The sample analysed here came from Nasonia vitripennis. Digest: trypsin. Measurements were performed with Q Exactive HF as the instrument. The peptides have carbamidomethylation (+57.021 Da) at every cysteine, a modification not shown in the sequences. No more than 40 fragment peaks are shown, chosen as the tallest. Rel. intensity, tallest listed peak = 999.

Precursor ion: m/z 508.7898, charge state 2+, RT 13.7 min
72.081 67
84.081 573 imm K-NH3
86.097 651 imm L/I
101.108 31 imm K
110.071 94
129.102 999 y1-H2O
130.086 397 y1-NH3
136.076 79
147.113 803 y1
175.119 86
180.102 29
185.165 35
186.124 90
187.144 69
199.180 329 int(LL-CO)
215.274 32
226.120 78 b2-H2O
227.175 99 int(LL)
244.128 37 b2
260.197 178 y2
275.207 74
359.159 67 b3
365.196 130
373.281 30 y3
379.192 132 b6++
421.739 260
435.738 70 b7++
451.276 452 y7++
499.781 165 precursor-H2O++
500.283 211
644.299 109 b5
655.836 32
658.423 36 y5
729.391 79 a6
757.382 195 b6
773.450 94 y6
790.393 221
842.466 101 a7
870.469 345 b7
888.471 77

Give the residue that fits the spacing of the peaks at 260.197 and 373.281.
Observed 113.084, residue mass 113.084, matched to leucine or isoleucine (L/I).

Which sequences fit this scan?
DKDRELLK
Confidence: firm, 99%